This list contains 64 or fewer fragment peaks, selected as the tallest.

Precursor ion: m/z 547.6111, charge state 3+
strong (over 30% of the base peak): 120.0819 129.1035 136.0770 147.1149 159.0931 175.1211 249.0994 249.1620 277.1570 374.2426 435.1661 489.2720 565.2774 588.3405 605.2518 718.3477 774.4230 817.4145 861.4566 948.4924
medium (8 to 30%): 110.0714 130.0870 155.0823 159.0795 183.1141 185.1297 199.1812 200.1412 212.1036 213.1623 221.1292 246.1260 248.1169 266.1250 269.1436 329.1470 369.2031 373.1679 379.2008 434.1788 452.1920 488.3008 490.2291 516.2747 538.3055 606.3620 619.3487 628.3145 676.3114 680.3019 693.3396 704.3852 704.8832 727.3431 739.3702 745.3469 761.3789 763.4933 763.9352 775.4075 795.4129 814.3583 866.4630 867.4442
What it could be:
1) QHGELQSSWVDNLK: secure
Modifications: none
Theoretical neutral mass: 1639.7954 Da
Intensity explained: 45%
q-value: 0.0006
Explained peaks: {"immonium H": 110.07, "y1-H2O": 129.10, "y1-NH3": 130.09, "y1": 147.11, "immonium W": 159.09, "b2-H2O": 248.12, "b2-NH3": 249.10, "b2": 266.13, "internal VDN": 329.15, "y3": 374.24, "y6-NH3²⁺": 379.20, "b4-H2O": 434.18, "b4-NH3": 435.17, "b4": 452.19, "y4": 489.27, "b5": 565.28, "y5": 588.34, "b6-NH3": 676.31, "b6": 693.34, "y6": 774.42, "y7": 861.46, "y8": 948.49}

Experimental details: Proteins were cut into peptides with trypsin. MS/MS on Orbitrap Fusion Lumos, fragmentation by HCD.